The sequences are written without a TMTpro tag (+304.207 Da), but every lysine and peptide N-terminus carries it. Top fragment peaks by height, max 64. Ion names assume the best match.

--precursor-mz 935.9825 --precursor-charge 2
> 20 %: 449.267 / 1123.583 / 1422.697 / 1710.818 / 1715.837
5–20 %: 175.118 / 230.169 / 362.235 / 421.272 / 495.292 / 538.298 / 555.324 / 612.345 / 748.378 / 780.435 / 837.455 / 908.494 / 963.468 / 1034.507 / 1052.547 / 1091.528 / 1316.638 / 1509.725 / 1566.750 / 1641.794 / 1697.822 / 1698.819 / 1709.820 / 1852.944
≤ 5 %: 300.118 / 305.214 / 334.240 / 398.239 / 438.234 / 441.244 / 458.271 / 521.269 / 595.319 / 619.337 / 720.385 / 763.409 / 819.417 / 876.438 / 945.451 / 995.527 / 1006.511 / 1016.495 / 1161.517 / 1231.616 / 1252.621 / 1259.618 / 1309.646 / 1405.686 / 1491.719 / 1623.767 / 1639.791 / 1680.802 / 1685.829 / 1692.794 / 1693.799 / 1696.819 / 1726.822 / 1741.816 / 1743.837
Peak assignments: y1 175.118, y4 458.271, y5 555.324, y6 612.345, y8 780.435, y9 837.455, y10 908.494, y11 995.527, y12 1052.547, y13 1123.583, y14 1252.621, y15 1309.646, y16 1422.697, y17 1509.725, b1 362.235, b2 449.267, b4 619.337, b5 748.378, b6 819.417, b7 876.438, b8 963.468, b9 1034.507, b10 1091.528, b12 1259.618, b13 1316.638, y4-NH3 441.244, y5-NH3 538.298, y6-NH3 595.319, y8-NH3 763.409, y17-H2O 1491.719, b8-H2O 945.451, b9-H2O 1016.495, a1 334.240, a2 421.272, a5 720.385, a9 1006.511, a12 1231.616, internal P(ox)GE 300.118, intact tag 305.214
Leading candidate: GSP(ox)GEAGSAGPAGPP(ox)GLR
Assignment confidence: 75%
Neutral mass: 1869.950 Da

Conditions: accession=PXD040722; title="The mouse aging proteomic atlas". This one is from Mus musculus. Sample conditions: strain: C57BL/6J; genotype: wild type; mixed in run: ages 6, 15, 24 and 30 months. Digestion enzyme: trypsin. Data were collected on Orbitrap Fusion Lumos.